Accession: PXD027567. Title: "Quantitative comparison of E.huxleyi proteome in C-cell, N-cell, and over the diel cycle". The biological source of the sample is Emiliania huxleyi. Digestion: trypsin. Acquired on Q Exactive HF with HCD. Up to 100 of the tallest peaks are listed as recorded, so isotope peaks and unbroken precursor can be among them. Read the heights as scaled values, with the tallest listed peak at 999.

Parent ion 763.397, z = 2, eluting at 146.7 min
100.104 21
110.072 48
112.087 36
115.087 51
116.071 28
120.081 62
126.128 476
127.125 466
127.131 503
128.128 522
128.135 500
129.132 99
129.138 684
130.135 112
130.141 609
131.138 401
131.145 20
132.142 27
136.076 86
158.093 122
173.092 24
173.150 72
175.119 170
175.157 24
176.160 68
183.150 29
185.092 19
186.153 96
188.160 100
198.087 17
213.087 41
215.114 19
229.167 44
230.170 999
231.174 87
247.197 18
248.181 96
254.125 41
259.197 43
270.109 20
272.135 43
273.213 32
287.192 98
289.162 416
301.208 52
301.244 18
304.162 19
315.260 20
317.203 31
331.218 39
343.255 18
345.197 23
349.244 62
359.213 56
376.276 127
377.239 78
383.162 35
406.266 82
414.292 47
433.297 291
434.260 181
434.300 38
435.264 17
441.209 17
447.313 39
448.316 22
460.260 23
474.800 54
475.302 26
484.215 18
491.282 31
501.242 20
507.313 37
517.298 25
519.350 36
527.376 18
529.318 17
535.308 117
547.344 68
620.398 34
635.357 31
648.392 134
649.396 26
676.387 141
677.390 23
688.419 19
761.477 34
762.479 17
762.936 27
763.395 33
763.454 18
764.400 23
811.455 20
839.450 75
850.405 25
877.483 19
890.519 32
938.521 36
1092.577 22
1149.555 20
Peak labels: 175.119 (y(1)), 289.162 (y(3)), 501.242 (y(5)), 850.405 (y(8)), 1149.555 (y(11)), 377.239 (b(1)), 434.260 (b(2)), 547.344 (b(3)), 676.387 (b(4)), 839.450 (b(5)), 938.521 (b(6)), 158.093 (y(1)-17), 215.114 (y(2)-17), 272.135 (y(3)-17), 484.215 (y(5)-17), 349.244 (a(1)), 406.266 (a(2)), 519.350 (a(3)), 648.392 (a(4)), 811.455 (a(5)), 763.395 (prec^2+), 270.109 (int(PDG)), 112.087 (imm. R-17), 120.081 (imm. F), 136.076 (imm. Y), 230.170 (whole tag), 126.128 (tag reporter), 127.125 (tag reporter), 127.131 (tag reporter), 128.128 (tag reporter), 128.135 (tag reporter), 129.132 (tag reporter), 129.138 (tag reporter), 130.135 (tag reporter), 130.141 (tag reporter), 131.138 (tag reporter), 131.145 (tag reporter), 132.142 (tag reporter 13C), 231.174 (whole tag 13C), 435.264 (b(2) 13C), 649.396 (a(4) 13C), 677.390 (b(4) 13C)
Top hit: (tmt)-FGLEYVSPDGGR - 99%
Chemical formula: C66[13C]4H105N16[15N]O21 | Calculated mass: 1524.7775 Da | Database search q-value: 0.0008 | Observed mass: 1524.779 Da | Order not fixed by the main ion series: P8-D9